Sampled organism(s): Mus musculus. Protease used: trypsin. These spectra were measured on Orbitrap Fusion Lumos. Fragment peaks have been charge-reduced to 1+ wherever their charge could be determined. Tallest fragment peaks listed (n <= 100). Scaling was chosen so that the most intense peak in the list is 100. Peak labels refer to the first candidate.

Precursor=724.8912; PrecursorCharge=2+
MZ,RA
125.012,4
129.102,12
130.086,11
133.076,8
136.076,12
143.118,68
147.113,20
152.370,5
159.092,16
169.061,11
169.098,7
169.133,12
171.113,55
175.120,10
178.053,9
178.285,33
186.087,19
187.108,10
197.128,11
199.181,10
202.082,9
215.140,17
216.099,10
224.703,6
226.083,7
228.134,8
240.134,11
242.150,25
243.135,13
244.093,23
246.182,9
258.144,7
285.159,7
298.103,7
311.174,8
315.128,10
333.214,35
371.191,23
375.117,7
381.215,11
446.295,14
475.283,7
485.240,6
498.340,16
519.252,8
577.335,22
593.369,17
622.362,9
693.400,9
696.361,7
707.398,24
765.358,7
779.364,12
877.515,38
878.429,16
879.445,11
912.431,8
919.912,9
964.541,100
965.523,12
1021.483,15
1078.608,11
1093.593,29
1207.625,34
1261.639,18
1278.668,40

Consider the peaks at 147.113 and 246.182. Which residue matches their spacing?
The match is valine (V): gap 99.069, residue mass 99.068.

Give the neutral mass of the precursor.
Applying (m/z − 1.00728) × 2 yields 1447.768 Da.

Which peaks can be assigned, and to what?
[(147.113, "y_1 +K"), (246.182, "y_2 +V"), (333.214, "y_3 +S"), (446.295, "y_4 +I"), (593.369, "y_5 +F"), (707.398, "y_6 +N"), (877.515, "y_8 +GL"), (964.541, "y_9 +S"), (1093.593, "y_10 +E"), (1207.625, "y_11 +N"), (1278.668, "y_12 +A"), (171.113, "b_2 +AV"), (242.150, "b_3 +A"), (485.240, "b_5 +NE"), (129.102, "y_1-H2O"), (130.086, "y_1-NH3"), (1261.639, "y_12-NH3"), (143.118, "a_2"), (169.098, "SV-H2O internal"), (186.087, "AN internal"), (187.108, "SV internal"), (216.099, "NE-CO internal"), (226.083, "NE-H2O internal"), (228.134, "LN internal"), (240.134, "SGL-H2O internal"), (244.093, "NE internal"), (258.144, "SGL internal"), (315.128, "ANE internal")]

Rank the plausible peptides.
#1 AVANESGLNFISVK, secure

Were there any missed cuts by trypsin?
None were missed.

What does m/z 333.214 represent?
The identity of the m/z 333.214 peak is y_3: the last 3 residues (SVK), charge 1+.

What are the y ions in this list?
y1, y2, y3, y4, y5, y6, y8, y9, y10, y11 and y12.